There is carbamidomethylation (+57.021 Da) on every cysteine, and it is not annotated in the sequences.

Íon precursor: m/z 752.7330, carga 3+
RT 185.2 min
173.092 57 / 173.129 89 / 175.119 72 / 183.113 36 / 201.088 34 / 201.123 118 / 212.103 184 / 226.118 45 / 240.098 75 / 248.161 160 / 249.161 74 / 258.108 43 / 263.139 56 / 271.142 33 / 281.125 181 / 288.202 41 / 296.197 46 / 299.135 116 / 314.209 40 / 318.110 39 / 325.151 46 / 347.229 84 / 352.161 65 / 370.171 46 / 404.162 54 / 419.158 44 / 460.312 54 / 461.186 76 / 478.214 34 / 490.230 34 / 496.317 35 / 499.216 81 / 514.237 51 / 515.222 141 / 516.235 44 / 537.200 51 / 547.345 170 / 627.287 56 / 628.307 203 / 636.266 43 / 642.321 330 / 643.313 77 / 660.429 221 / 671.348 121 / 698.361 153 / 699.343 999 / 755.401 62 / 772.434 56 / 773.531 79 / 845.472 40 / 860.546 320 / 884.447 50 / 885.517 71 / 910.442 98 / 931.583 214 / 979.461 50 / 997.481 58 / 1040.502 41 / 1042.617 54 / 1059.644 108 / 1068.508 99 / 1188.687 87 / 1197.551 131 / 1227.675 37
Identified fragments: y2 248.161, y3 347.229, y4 460.312, y5 547.345, y6 660.429, y8 860.546, y9 931.583, y10 1059.644, y11 1188.687, b4 515.222, b5 628.307, b6 699.343, b8 910.442, b10 1068.508, b11 1197.551, y10-NH3 1042.617, b9-H2O 979.461, b9-H2O^2+ 490.230, a6 671.348, internal AE-CO 173.092, internal SI-CO 173.129, internal SI-H2O 183.113, internal AE 201.088, internal SI 201.123, internal PN 212.103, internal EQ-H2O 240.098, internal EQ 258.108, internal PNS-H2O 281.125, internal SIL-H2O 296.197, internal PNS 299.135, internal SIL 314.209, internal APNS 370.171, internal PNSAE 499.216
Interpretation: RN(+0.98)QDLAPNSAEQASILSLVTK
Match confidence: 55%
Also possible: RNQ(+0.98)DLAPNSAEQASILSLVTK, 40%
The site of the modification is ambiguous.
Taxon: Homo sapiens; Observed mass: 2255.177 Da

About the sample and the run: Taxonomy: Homo sapiens. Sample conditions: material: cell line; strain: HEYA8. Proteolytic enzyme: trypsin. Fragmentation was carried out by HCD.